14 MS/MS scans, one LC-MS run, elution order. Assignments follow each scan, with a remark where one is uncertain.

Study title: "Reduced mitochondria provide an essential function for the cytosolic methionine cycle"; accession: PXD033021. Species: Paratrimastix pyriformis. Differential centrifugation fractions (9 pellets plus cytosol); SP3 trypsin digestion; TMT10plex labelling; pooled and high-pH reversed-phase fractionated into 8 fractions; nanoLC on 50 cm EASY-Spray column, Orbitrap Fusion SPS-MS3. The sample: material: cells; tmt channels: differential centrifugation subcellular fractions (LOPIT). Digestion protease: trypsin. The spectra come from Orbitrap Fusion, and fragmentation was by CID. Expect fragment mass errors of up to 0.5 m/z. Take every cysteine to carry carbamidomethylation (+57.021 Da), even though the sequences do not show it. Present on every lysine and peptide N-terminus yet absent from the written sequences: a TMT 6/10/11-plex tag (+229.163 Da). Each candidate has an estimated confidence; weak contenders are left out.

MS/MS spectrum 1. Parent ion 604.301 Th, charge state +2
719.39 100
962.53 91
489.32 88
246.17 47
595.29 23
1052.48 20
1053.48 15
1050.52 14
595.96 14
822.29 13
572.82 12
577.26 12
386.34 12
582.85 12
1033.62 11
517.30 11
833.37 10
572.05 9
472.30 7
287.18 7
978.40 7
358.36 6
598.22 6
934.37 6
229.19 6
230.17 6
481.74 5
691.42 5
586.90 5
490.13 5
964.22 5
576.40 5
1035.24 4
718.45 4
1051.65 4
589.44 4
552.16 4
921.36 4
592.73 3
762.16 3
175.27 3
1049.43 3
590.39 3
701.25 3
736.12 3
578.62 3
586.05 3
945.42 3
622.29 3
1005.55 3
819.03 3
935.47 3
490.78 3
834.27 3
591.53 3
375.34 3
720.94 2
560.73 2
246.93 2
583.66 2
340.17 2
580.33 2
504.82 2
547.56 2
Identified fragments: -
Best match: unidentified
Precursor neutral mass: 1206.587 Da

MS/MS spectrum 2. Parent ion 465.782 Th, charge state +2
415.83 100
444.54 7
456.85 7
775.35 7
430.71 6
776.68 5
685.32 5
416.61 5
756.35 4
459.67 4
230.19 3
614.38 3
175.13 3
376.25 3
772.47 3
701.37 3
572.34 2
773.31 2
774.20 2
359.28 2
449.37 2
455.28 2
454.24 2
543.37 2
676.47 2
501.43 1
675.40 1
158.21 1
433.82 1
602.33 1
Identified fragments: 175.13 y1, 572.34 y6, 359.28 b1, 543.37 b3, 614.38 b4, 685.32 b5, 756.35 b6, 456.85 p-H2O++
Best match: EALAAAR (prob. 0.65); alternatively SASPLAR (prob. 0.25)
Different peptides fit this precursor.
Precursor neutral mass: 929.549 Da

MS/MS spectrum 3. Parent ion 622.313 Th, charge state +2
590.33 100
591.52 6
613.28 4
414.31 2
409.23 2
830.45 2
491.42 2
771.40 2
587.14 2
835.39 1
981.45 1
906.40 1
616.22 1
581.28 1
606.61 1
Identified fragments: 409.23 y3, 835.39 b5, 906.40 b6, 613.28 p-H2O++
Best match: ESLM(ox)EAYR (prob. 0.55)
Precursor neutral mass: 1242.611 Da

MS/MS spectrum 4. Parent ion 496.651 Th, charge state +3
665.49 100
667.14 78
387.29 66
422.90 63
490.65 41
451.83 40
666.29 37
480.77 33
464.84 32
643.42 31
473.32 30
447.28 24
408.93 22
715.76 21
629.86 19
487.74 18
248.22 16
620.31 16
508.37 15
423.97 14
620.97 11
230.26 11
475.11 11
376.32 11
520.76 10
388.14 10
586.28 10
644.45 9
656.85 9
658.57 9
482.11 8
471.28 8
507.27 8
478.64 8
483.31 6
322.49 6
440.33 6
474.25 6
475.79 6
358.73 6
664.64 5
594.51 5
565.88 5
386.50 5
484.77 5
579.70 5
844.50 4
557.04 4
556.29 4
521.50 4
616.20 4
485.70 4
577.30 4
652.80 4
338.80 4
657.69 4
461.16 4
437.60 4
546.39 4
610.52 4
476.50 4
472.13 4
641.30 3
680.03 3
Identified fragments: 376.32 y1, 473.32 y2, 586.28 y3, 594.51 y6++, 658.57 b2, 387.29 b3++, 451.83 b4++, 508.37 b5++, 557.04 b6++, 490.65 p-H2O+++, 474.25 y2 iso1
Best match: AKDELPK (prob. 0.75)
Precursor neutral mass: 1486.931 Da

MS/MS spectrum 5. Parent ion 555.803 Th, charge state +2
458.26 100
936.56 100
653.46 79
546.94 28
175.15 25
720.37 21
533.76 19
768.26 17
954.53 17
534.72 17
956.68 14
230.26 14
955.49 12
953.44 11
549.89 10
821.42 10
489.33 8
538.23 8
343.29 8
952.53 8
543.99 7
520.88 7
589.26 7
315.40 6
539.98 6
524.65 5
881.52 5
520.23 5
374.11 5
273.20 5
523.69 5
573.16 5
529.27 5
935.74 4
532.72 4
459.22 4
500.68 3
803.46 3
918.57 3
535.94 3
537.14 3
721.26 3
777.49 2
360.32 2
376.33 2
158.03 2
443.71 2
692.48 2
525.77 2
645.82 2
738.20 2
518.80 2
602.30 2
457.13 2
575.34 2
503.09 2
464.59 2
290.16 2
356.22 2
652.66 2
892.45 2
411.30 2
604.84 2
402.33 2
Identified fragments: 175.15 y1, 290.16 y2, 653.46 y5, 768.26 y6, 343.29 b1, 458.26 b2, 720.37 b4, 821.42 b5, 936.56 b6, 158.03 y1-NH3, 273.20 y2-NH3, 374.11 y3-NH3, 803.46 b5-H2O, 918.57 b6-H2O, 315.40 a1, 529.27 a3, 692.48 a4, 546.94 p-H2O++, 459.22 b2 iso1, 721.26 b4 iso1
Best match: IDVYTDR (prob. 0.75)
Precursor neutral mass: 1109.591 Da

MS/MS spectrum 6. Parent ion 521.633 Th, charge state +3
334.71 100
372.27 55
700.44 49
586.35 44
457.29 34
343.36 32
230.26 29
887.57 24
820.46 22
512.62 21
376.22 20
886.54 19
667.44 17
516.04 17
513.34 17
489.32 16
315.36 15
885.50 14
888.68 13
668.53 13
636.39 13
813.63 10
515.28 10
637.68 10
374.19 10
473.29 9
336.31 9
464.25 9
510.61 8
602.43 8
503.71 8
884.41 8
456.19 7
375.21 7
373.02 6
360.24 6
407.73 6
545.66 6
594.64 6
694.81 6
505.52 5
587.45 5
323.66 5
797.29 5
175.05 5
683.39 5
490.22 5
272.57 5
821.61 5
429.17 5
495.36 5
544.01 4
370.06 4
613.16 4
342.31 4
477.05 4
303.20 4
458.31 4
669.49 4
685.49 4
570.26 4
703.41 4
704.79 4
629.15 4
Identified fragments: 175.05 y1, 360.24 y3, 473.29 y4, 636.39 y5, 820.46 y7, 343.36 b1, 372.27 b4++, 464.25 b6++, 516.04 p-H2O+++, 821.61 y7 iso1
Best match: IREDAIYLANR (prob. 0.95)
Modifications: only the fixed ones; From protein: Vacuolar protein sorting 45A (PAPYR_2712, A0ABQ8UT32); Protein positions: 186-196; Precursor neutral mass: 1561.877 Da

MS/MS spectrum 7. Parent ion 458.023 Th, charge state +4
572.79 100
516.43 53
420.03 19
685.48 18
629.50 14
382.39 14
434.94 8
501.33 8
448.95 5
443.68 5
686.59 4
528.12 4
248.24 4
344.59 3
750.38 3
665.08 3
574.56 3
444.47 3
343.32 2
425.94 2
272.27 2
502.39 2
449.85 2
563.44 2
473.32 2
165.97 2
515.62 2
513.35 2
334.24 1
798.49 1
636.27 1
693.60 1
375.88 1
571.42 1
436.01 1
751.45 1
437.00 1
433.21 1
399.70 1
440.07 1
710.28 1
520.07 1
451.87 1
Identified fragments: -
Best match: unassigned
Precursor neutral mass: 1828.063 Da

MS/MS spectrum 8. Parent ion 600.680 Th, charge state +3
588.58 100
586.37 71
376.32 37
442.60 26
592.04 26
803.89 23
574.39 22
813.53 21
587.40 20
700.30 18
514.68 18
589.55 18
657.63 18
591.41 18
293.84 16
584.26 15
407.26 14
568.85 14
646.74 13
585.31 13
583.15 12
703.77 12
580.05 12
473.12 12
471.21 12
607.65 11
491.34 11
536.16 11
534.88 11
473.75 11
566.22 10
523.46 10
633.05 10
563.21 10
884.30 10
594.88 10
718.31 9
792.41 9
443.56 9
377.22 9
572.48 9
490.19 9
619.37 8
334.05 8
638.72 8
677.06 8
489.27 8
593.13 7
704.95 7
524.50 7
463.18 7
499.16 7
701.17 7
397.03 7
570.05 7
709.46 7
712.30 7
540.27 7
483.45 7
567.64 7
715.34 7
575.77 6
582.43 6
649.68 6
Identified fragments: -
Best match: unassigned
Precursor neutral mass: 1799.018 Da

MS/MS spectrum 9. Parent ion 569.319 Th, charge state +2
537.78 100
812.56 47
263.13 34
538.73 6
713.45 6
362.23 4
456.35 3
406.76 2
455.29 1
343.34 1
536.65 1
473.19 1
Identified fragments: -
Best match: unknown
Precursor neutral mass: 1136.623 Da

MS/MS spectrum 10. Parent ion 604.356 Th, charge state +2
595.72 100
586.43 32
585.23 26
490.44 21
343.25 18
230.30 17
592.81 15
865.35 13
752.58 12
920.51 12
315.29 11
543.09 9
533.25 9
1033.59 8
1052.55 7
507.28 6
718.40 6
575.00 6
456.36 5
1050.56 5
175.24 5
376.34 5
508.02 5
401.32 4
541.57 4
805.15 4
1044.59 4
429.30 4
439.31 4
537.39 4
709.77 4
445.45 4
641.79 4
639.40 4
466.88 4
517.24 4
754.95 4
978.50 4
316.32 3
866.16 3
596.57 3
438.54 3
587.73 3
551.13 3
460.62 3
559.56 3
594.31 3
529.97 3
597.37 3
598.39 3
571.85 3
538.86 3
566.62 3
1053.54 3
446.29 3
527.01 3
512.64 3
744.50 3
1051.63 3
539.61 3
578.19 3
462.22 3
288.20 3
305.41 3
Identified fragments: 175.24 y1, 288.20 y2, 456.36 y4, 718.40 y6, 865.35 y7, 343.25 b1, 490.44 b2, 752.58 b4, 920.51 b6, 1033.59 b7, 439.31 y4-NH3, 586.43 y5-NH3, 315.29 a1, 595.72 p-H2O++, 866.16 y7 iso1
Best match: IFDFPAIR (prob. 0.55)
Precursor neutral mass: 1206.697 Da

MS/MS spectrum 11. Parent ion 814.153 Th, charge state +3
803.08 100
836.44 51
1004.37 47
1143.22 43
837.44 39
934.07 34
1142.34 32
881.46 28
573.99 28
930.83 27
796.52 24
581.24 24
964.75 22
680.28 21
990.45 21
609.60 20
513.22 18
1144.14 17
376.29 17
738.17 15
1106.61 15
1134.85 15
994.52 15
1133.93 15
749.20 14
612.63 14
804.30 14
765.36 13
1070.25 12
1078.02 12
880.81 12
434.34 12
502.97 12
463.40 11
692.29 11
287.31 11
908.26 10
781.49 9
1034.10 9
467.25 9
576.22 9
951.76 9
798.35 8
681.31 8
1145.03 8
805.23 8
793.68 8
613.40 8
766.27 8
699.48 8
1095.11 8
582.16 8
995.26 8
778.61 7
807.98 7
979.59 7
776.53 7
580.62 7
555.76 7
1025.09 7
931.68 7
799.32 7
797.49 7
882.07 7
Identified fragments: 513.22 y5, 555.76 y11++, 612.63 y12++, 803.08 y17++, 881.46 y19++, 930.83 y20++, 1078.02 y22++, 581.24 b3, 680.28 b4, 836.44 b6, 609.60 b11++, 964.75 b18++, 1133.93 b22++, 765.36 y7-NH3, 994.52 y10-NH3, 1004.37 y21++ or b8, 582.16 b3 iso1, 681.31 b4 iso1, 766.27 y7-NH3 iso1
Best match: GFFVGVPAAAALVSAALRPIAGR (prob. 0.90)
Modifications: only the fixed ones; From protein: Mercury methyltransferase HgcAB (PAPYR_7512, A0ABQ8UI74); Protein positions: 248-270; Precursor neutral mass: 2439.437 Da

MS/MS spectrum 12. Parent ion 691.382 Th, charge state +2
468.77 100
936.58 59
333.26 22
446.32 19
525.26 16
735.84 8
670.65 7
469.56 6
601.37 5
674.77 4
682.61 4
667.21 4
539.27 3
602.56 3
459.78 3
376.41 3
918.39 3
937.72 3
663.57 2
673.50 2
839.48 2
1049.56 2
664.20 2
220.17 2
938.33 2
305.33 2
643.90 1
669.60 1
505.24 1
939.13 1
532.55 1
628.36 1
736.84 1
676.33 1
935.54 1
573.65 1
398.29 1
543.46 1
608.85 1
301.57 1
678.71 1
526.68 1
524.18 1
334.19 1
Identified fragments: -
Best match: no peptide assigned
Precursor neutral mass: 1380.749 Da

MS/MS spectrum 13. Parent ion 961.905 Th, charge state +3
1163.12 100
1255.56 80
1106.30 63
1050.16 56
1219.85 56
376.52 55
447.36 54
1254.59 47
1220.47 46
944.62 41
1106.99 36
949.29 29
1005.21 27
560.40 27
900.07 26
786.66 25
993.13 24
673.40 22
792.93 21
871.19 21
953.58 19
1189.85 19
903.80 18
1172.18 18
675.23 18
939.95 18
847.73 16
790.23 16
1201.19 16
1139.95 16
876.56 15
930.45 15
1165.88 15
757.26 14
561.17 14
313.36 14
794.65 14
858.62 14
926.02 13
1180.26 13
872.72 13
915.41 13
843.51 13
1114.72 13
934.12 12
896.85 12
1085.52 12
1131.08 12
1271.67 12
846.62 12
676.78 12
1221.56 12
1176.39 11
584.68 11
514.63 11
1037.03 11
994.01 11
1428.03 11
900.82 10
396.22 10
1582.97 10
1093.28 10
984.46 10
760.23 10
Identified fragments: 376.52 y1, 447.36 y2, 560.40 y3, 673.40 y4, 786.66 y5, 1085.52 y8, 1428.03 y11, 1271.67 y22++, 876.56 b6, 792.93 b13++, 900.07 b15++, 993.13 b17++, 1106.30 b19++, 1163.12 b20++, 1254.59 b22++, 858.62 b6-H2O
Best match: LAPDHLPALVEAQVDDALLLLAK (prob. 0.98)
Modifications: only the fixed ones; From protein: E3 ubiquitin-protein ligase listerin (PAPYR_2248, A0ABQ8UT10); Protein positions: 219-241; Precursor neutral mass: 2882.693 Da

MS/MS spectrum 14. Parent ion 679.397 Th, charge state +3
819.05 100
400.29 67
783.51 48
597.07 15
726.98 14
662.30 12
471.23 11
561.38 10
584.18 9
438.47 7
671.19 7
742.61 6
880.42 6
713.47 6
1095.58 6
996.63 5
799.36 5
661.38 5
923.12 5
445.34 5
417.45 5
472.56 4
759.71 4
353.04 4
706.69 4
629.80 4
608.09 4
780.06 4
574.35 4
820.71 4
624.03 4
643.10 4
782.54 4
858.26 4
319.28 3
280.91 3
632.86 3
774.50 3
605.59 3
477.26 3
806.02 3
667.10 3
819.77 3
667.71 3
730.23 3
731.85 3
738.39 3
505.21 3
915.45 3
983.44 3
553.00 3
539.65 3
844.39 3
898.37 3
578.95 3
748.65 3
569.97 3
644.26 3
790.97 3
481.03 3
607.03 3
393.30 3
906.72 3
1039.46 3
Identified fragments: 400.29 y4, 471.23 y5, 584.18 y6, 713.47 y7, 844.39 y8, 915.45 y9, 578.95 y11++, 880.42 b6, 561.38 b8++, 597.07 b9++, 662.30 b10++, 726.98 b11++, 783.51 b12++, 819.05 b13++
Best match: DPIVILQLAMEIAPAGR (prob. 0.90)
Modifications: only the fixed ones; From protein: Down syndrome critical region protein 3 (DSCR3) (PAPYR_66, A0ABQ8UVG4); Protein positions: 97-113; Precursor neutral mass: 2035.169 Da